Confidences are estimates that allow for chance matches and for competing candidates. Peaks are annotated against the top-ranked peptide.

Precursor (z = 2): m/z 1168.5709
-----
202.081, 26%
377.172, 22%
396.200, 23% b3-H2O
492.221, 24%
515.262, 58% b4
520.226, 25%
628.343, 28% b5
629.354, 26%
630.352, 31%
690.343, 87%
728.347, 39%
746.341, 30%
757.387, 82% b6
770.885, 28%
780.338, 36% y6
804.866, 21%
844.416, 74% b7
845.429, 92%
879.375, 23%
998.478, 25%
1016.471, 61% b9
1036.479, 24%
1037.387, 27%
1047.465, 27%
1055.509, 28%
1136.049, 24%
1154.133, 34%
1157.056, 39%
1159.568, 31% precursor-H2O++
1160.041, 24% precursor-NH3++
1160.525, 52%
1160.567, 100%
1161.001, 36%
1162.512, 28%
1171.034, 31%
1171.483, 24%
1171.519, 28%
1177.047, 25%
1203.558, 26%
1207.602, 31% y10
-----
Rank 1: HLYTLESGDIINSLC(cam)FSPNR, probability 0.90
Modifications: carbamidomethylation on C15; Formula: C102H158N28O33S; Monoisotopic mass: 2335.1267 Da; Explained intensity: 30%; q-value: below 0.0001

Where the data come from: Species sampled: Adineta vaga. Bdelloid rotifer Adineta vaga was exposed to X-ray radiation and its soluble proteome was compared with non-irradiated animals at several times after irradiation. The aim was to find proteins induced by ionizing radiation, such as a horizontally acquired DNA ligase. The sample: material: whole animal soluble protein extract. The proteins had been digested by trypsin. Instrument for these spectra: timsTOF Pro.